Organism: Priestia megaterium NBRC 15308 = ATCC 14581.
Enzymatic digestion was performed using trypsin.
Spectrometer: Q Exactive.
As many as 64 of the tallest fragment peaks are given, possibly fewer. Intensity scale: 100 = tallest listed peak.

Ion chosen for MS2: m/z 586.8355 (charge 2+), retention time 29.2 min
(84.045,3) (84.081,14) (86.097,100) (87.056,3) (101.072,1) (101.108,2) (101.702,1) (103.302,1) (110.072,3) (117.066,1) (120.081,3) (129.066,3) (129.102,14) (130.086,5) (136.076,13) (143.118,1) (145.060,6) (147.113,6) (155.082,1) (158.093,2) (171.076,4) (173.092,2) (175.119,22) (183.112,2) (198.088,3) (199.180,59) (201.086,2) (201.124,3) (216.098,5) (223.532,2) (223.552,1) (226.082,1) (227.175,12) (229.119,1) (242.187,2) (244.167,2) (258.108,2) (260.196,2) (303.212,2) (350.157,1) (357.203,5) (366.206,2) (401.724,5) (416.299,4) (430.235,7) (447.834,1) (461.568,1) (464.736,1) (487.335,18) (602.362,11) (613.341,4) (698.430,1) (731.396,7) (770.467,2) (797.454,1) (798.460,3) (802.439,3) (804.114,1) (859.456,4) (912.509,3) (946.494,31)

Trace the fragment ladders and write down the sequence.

Converting the precursor at m/z 586.8355 (2+) to neutral mass gives 1171.656 Da.

The y series is read from the C-terminus and starts from water plus a proton (19.018):
y1 175.119: +156.101 = R
y2 303.212: +128.093 = K
y3 416.299: +113.087 = L/I
y4 487.335: +71.036 = A
y5 602.362: +115.027 = D
y7 802.439: +200.077 = perhaps A + E, or C + P (order unknown)
y8 859.456: +57.017 = G
y9 946.494: +87.038 = S
Last y ion to whole peptide (MH+): 226.17 = maybe L/I + L/I

Sequence with mass gaps: <gap 226.17>SG<gap 200.077>DALKR. Read L as L or I.

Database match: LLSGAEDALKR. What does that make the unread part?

- LL: calculated 226.168, observed 226.17
- AE: calculated 200.080, observed 200.077
Calculated mass 1171.656 Da; observed 1171.656 Da.

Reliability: confident
Assignments: 84.045 -> imm E-H2O | 84.081 -> imm K-NH3 | 86.097 -> imm L/I | 101.072 -> int. GA-CO | 101.108 -> imm K | 117.066 -> int. SG-CO | 129.066 -> int. GA | 145.060 -> int. SG | 158.093 -> y1-NH3 | 173.092 -> int. AE-CO | 175.119 -> y1 | 183.112 -> int. LS-H2O | 198.088 -> int. SGA-H2O | 199.180 -> a2 | 201.086 -> int. AE | 201.124 -> int. LS | 216.098 -> int. SGA | 227.175 -> b2 | 242.187 -> int. LK | 258.108 -> int. GAE | 303.212 -> y2 | 357.203 -> y6-H2O++ | 366.206 -> y6++ | 401.724 -> y7++ | 416.299 -> y3 | 430.235 -> y8++ | 487.335 -> y4 | 602.362 -> y5 | 802.439 -> y7 | 859.456 -> y8 | 946.494 -> y9